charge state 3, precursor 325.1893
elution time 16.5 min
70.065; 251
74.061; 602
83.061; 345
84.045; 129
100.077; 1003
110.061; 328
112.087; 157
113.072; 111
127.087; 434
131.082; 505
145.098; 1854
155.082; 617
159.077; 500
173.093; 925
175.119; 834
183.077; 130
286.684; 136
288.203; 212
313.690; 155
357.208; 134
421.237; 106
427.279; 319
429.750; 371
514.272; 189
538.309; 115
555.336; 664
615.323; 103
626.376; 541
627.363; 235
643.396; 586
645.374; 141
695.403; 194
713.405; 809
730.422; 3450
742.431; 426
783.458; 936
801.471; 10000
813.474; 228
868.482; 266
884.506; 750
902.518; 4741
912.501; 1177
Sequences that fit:
  ATASAQRIR (prob. 0.99)
Mods: none
Explained intensity: 83%
Backbone bonds with an ion: 7 of 8
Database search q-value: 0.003
Protein: Vacuolar protein sorting-associated protein 18 homolog (VPS18, Q9P253)
Location: 826-834
Organism: Homo sapiens
Neutral mass: 972.546 Da
Residues the ladder does not order: Q6-R7
Peak assignments:
* 74.06 = imm T
* 84.05 = imm Q-17
* 112.09 = imm R-17
* 131.08 = int AS-28
* 145.10 = a2
* 155.08 = b2-18
* 159.08 = int AS
* 173.09 = b2
* 175.12 = y1
* 286.68 = y4^2
* 288.20 = y2
* 313.69 = y5-17^2
* 357.21 = y6-17^2
* 427.28 = y3-17
* 555.34 = y4-17
* 626.38 = y5-17
* 643.40 = y5
* 713.41 = y6-17
* 730.42 = y6
* 783.46 = y7-18
* 801.47 = y7
* 884.51 = y8-18
* 902.52 = y8

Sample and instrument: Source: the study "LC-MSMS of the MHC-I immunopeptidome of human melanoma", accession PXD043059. The sample was obtained from Homo sapiens. Data were acquired on peptides that had not been treated with a protease. MS/MS acquired on orbitrap.